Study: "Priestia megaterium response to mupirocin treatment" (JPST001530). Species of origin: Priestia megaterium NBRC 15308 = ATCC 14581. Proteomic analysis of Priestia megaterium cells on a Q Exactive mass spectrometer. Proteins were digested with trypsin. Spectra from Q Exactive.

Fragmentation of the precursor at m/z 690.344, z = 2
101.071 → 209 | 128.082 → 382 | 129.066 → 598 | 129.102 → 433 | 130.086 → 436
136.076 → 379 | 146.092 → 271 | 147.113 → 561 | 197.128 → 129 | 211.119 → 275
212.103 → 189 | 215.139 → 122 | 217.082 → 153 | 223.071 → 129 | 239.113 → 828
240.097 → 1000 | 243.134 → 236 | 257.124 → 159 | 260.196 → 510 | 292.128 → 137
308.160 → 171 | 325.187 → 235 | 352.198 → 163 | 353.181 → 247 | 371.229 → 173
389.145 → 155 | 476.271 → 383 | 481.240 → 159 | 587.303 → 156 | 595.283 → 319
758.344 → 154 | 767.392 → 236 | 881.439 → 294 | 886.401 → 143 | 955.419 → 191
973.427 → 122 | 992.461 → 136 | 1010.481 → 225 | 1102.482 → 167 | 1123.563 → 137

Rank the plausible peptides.
QQIENYQSEIK
Chance of being right: 0.99

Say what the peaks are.
101.071  a(1)
129.102  y(1)-H2O
130.086  y(1)-NH3
136.076  Y immonium
147.113  y(1)
215.139  internal IE-CO
217.082  internal SE
239.113  b(2)-H2O
240.097  b(2)-NH3
243.134  internal IE
257.124  b(2)
260.196  y(2)
292.128  internal YQ
352.198  b(3)-H2O
353.181  b(3)-NH3
371.229  y(3)-H2O
476.271  y(4)
481.240  b(4)-H2O
587.303  y(5)-NH3
595.283  b(5)-H2O
758.344  b(6)-H2O
767.392  y(6)
881.439  y(7)
886.401  b(7)-H2O
992.461  y(8)-H2O
1010.481  y(8)
1102.482  b(9)-H2O
1123.563  y(9)

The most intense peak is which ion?
Ion: b(2)-NH3. m/z: 240.097. Corresponds to the first 2 residues (QQ), charge 1+ after loss of ammonia.

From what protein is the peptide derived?
ATP synthase subunit alpha (atpA, A0A0B6AST7), residues 14 to 24.

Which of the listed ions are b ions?
b2.